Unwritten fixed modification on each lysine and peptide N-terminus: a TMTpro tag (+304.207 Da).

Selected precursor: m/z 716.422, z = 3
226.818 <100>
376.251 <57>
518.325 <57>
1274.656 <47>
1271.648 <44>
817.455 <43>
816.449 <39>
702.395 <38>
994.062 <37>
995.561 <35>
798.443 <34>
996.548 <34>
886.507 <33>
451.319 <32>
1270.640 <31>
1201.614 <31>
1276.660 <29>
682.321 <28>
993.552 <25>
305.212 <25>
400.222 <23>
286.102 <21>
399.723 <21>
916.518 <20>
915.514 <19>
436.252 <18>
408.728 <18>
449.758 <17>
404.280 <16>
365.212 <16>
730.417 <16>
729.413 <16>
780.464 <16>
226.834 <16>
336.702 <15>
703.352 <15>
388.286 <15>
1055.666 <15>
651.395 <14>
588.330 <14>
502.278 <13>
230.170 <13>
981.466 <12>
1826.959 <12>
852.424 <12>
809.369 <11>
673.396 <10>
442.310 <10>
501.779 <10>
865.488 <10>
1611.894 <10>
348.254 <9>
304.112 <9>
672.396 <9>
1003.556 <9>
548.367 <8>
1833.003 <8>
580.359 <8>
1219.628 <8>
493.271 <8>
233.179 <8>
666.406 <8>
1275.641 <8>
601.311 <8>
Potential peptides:
1. APN(deam)DIYIGDKK, 0.98
Calculated mass: 2146.2456 Da; Cleavages seen: 7 of 10; Source protein: Biotin--synthetase (birA, Q6MJL2); Stretches of unproven order: P2-N3, Y6-I7, G8-D9
Fragment matches:
cleaved tag	305.212
a1	348.254
b1	376.251
y2^2+	442.310
y1	451.319
b3	588.330
y6^2+	666.406
b4	703.352
y8^2+	780.464
b5	816.449
y10^2+	886.507
y4	1055.666

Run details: The proteins had been digested by trypsin. The instrument in this experiment was Orbitrap Fusion Lumos.